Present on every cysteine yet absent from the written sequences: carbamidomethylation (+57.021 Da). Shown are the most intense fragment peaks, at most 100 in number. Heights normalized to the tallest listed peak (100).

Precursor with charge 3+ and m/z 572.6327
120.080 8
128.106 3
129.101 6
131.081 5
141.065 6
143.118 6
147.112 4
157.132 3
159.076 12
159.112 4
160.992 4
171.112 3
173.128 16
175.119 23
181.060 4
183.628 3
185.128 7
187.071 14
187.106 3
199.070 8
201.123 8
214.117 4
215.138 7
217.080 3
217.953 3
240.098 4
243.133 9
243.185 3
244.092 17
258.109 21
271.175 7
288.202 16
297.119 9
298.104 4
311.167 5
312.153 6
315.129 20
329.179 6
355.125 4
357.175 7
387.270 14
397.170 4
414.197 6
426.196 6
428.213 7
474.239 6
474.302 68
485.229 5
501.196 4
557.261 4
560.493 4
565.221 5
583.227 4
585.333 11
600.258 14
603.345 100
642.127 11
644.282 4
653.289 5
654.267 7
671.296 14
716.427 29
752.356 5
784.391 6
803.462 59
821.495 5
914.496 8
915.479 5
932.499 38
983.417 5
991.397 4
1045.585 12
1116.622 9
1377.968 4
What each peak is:
* 175.119 = y1
* 288.202 = y2
* 387.270 = y3
* 474.302 = y4
* 603.345 = y5
* 716.427 = y6
* 803.462 = y7
* 932.499 = y8
* 1045.585 = y9
* 1116.622 = y10
* 187.071 = b2
* 258.109 = b3
* 357.175 = b4
* 600.258 = b6
* 671.296 = b7
* 271.175 = y2-NH3
* 585.333 = y5-H2O
* 914.496 = y8-H2O
* 915.479 = y8-NH3
* 240.098 = b3-H2O
* 653.289 = b7-H2O
* 654.267 = b7-NH3
* 159.076 = a2
* 329.179 = a4
* 143.118 = internal AV-CO
* 157.132 = internal AL-CO
* 159.112 = internal SV-CO
* 171.112 = internal AV
* 173.128 = internal SL-CO
* 185.128 = internal AL
* 187.106 = internal SV
* 199.070 = internal ES-H2O
* 201.123 = internal SL
* 214.117 = internal VN
* 215.138 = internal LE-CO
* 217.080 = internal ES
* 243.133 = internal LE
* 244.092 = internal NE
* 297.119 = internal NEA-H2O
* 315.129 = internal NEA
* 414.197 = internal AVNE
* 428.213 = internal NEAL
Possible identities:
#1 ADAVNEALESLESVLR (prob. 0.99)
PTMs: none
Share of listed intensity explained: 81%
Backbone bonds with an ion: 13 of 15
Precursor neutral mass: 1714.876 Da

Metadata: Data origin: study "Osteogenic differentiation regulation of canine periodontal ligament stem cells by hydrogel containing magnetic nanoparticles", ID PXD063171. This sample is of Canis lupus lupus origin. Recorded for this sample: material: periodontal ligament stem cells. Digestion was done with trypsin. Acquired on Q Exactive.